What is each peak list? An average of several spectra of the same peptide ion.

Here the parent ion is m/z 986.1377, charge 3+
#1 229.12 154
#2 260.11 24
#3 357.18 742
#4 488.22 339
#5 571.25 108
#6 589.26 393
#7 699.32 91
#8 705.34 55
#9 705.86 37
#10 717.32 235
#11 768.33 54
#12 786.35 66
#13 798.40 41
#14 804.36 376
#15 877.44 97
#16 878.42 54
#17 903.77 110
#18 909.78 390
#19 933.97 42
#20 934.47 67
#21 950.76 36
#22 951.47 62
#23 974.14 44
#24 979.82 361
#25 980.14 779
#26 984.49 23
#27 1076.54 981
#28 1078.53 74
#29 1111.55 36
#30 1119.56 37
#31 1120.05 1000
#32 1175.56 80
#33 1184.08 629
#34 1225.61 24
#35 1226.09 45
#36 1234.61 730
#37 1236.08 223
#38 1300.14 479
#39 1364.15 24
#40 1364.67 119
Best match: DIQMTQ[Deamidated]SPSTLSASVGDRVTITC[Carbamidomethyl]SASSR
Est. probability: 80%
Lower-ranked matches: DIQ[Deamidated]MTQSPSTLSASVGDRVTITC[Carbamidomethyl]SASSR 10%
Peak identities for the first candidate:
#1 229.12 154 [b2]
#2 260.11 24 [internal QM]
#3 357.18 742 [b3]
#4 488.22 339 [b4]
#5 571.25 108 [b5-H2O]
#6 589.26 393 [b5]
#7 699.32 91 [unknown]
#8 705.34 55 [y13++]
#9 705.86 37 [y13++ iso1]
#10 717.32 235 [unknown]
#11 768.33 54 [y7]
#12 786.35 66 [unknown]
#13 798.40 41 [y15++]
#14 804.36 376 [unknown]
#15 877.44 97 [y17++]
#16 878.42 54 [unknown]
#17 903.77 110 [unknown]
#18 909.78 390 [unknown]
#19 933.97 42 [y18++]
#20 934.47 67 [y18++ iso1]
#21 950.76 36 [unknown]
#22 951.47 62 [unknown]
#23 974.14 44 [unknown]
#24 979.82 361 [unknown]
#25 980.14 779 [prec-H2O+++]
#26 984.49 23 [y19++]
#27 1076.54 981 [y21++]
#28 1078.53 74 [unknown]
#29 1111.55 36 [y22-NH3++]
#30 1119.56 37 [unknown]
#31 1120.05 1000 [y22++]
#32 1175.56 80 [y23-H2O++]
#33 1184.08 629 [unknown]
#34 1225.61 24 [unknown]
#35 1226.09 45 [y24-H2O++]
#36 1234.61 730 [unknown]
#37 1236.08 223 [unknown]
#38 1300.14 479 [unknown]
#39 1364.15 24 [unknown]
#40 1364.67 119 [unknown]

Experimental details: Peptide fragmentation: HCD.